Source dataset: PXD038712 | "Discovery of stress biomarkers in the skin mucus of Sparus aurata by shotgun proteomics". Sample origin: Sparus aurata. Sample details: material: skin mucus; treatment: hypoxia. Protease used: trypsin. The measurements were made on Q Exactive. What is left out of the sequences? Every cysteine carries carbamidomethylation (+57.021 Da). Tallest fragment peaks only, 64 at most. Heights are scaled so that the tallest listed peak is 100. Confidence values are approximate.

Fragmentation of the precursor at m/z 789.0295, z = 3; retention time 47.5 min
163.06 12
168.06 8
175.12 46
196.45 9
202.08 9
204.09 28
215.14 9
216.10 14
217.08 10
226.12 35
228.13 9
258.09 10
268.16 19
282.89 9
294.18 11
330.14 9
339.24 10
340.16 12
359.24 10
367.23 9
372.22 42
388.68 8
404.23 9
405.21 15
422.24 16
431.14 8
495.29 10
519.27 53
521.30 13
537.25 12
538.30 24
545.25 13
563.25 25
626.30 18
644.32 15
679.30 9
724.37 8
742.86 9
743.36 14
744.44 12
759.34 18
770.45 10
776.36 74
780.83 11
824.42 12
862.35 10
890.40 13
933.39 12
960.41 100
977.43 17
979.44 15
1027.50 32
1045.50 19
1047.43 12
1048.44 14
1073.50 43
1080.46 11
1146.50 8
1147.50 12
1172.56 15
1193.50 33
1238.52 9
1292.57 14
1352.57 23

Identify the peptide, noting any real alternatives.
- RVCEVDSNIVSESNPCPSTSK, very high

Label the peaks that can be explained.
| m/z | ion |
|---|---|
| 519.27 | y5 |
| 679.30 | y6 |
| 340.16 | y6 2+ |
| 776.36 | y7 |
| 388.68 | y7 2+ |
| 890.40 | y8 |
| 977.43 | y9 |
| 1193.50 | y11 |
| 1292.57 | y12 |
| 545.25 | b4 |
| 644.32 | b5 |
| 759.34 | b6 |
| 960.41 | b8 |
| 1073.50 | b9 |
| 537.25 | b9 2+ |
| 1172.56 | b10 |
| 626.30 | b5-H2O |
| 1045.50 | a9 |
| 202.08 | internal SN |
| 217.08 | internal SE |
| 228.13 | internal NI |
| 258.09 | internal PC |

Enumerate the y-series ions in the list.
y5, y6, y7, y8, y9, y11 and y12.